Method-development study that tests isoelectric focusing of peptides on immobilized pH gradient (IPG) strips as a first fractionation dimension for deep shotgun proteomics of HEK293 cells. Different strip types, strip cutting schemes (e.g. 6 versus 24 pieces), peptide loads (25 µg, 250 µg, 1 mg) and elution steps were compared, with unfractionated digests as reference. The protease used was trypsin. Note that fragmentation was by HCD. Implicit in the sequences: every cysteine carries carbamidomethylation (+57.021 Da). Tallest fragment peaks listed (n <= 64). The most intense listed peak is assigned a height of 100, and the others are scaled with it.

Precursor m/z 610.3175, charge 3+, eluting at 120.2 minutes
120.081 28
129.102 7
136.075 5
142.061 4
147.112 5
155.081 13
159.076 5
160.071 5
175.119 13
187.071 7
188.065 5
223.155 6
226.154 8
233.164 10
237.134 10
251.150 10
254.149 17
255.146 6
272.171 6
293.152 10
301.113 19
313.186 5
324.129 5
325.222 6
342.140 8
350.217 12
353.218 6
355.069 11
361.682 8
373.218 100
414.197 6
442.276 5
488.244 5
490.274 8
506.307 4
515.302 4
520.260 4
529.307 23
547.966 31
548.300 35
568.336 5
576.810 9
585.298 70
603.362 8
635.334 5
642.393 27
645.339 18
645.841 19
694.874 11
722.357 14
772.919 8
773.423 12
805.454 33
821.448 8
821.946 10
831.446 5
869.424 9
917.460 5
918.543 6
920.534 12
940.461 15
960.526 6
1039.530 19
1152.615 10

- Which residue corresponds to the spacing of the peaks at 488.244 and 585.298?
  For a gap of 97.054, the match is proline (P), with residue mass 97.053.

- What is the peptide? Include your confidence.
  (carb)-GSPGVVHLVAFHPDPTR
Match confidence: 99%

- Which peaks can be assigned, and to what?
  120.081 = imm. F, 155.081 = internal PG, 160.071 = a2, 175.119 = y1, 188.065 = b2, 223.155 = internal HL-CO, 237.134 = internal VH, 251.150 = internal HL, 254.149 = internal PGV, 293.152 = y5(2+), 324.129 = b4-H2O, 342.140 = b4, 350.217 = internal VHL, 353.218 = internal PGVV, 361.682 = y6(2+), 373.218 = y3, 488.244 = y4, 490.274 = internal PGVVH, 547.966 = y15(3+), 548.300 = y15(3+) 13C, 576.810 = y10(2+), 585.298 = y5, 603.362 = internal PGVVHL, 645.339 = y11(2+), 645.841 = y11(2+) 13C, 694.874 = y12(2+), 722.357 = y6, 772.919 = y14(2+), 773.423 = y14(2+) 13C, 821.448 = y15(2+), 821.946 = y15(2+) 13C, 869.424 = y7, 940.461 = y8, 960.526 = b10, 1039.530 = y9, 1152.615 = y10